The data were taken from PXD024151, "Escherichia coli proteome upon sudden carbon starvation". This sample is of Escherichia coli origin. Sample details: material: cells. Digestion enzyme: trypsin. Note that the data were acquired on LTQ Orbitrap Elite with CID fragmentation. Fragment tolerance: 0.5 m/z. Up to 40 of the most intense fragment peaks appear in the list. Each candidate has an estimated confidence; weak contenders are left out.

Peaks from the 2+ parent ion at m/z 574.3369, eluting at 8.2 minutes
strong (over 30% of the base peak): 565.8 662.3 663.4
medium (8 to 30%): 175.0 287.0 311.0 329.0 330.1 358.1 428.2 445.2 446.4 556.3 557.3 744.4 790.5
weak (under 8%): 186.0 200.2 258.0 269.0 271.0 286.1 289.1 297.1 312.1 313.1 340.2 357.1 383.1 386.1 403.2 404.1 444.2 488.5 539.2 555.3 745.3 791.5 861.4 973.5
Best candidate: ATNAKPVYKR
Chance of being right: 99%
PTMs: none; Elemental formula: C51H86N16O14; Calculated mass: 1146.6509 Da; Share of listed intensity explained: 38%; Measured neutral mass: 1146.659 Da; Stretches of unproven order: A1-N3, P6-K9
Fragment ions:
mz,ion
175.0,y1
662.3,y5
790.5,y6
861.4,y7
287.0,b3
358.1,b4
973.5,b9
286.1,y2-NH3
269.0,b3-H2O
340.2,b4-H2O
555.3,a6
663.4,y5 isotope
791.5,y6 isotope